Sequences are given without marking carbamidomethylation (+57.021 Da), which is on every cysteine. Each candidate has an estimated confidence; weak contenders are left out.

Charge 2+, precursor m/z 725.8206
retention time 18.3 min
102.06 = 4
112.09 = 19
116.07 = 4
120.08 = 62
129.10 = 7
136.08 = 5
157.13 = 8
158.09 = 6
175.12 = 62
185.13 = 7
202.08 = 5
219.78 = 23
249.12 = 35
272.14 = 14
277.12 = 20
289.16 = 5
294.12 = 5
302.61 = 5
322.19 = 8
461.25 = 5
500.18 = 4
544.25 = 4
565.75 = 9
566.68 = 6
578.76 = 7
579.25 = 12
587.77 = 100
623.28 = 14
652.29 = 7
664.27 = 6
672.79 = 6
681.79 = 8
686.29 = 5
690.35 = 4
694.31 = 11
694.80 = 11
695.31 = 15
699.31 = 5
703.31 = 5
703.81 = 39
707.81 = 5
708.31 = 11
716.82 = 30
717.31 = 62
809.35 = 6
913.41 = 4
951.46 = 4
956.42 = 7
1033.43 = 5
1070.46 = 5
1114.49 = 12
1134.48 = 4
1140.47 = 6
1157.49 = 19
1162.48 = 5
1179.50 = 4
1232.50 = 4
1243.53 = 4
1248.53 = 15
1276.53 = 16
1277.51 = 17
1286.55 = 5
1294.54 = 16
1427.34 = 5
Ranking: no confident match
Precursor neutral mass: 1449.627 Da

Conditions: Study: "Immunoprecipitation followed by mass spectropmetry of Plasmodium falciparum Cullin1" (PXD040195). The sample derives from Plasmodium falciparum 3D7. Recorded for this sample: material: parasite lysate (asexual erythrocytic stages); genotype: PfCullin-1 GFP knock-in; treatment: GFP-Trap immunoprecipitation; time: asynchronous culture; medium: RPMI 1640-albumax with human erythrocytes; extract: GFP-Trap eluate, in-gel tryptic digest. Digestion protease: trypsin. Fragmentation: HCD; instrument: Q Exactive HF.